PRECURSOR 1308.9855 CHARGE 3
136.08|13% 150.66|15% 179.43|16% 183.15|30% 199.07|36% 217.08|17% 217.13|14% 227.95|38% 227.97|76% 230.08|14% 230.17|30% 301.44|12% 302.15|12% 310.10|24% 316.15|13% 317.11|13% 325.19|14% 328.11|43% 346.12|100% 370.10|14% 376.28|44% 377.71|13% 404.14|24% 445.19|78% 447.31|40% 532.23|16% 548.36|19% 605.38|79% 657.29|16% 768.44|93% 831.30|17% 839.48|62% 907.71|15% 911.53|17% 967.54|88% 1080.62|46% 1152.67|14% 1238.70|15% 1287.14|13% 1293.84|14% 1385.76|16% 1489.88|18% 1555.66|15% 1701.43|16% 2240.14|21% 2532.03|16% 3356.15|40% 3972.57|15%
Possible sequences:
  [+42.0106]-SSEVSSDNPIYGPFFGVMGAASAIIFSALGAAYGTAK[+229.1629] [0.90]
Theoretical neutral mass: 3923.9494 Da
Precursor mass error: -3.8 ppm
Bond coverage: 14 of 36
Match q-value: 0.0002
Fragment assignments:
136.08: immonium Y
199.07: b2-H2O
217.08: b2
230.08: int DN
230.17: tag ion
302.15: int GPF
316.15: int SEV
317.11: int SDN
325.19: int NPI
328.11: b3-H2O
346.12: b3
376.28: y1
404.14: int SSDN
445.19: b4
447.31: y2
532.23: b5
548.36: y3
605.38: y4
768.44: y5
831.30: b8-NH3
839.48: y6
967.54: y8
1080.62: y9
1238.70: y11
1385.76: y12

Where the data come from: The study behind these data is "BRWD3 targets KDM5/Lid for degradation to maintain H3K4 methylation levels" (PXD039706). Sample species: Drosophila melanogaster. Experimental condition: material: embryos; time: 18-24 h after egg laying; extract: anti-HA immunoprecipitation; mixed conditions: BRWD3-HA IP and Oregon-R control IP, 3 replicates each. Enzyme used for proteolysis: trypsin. Fragment spectra were generated by HCD and measured on Orbitrap Fusion.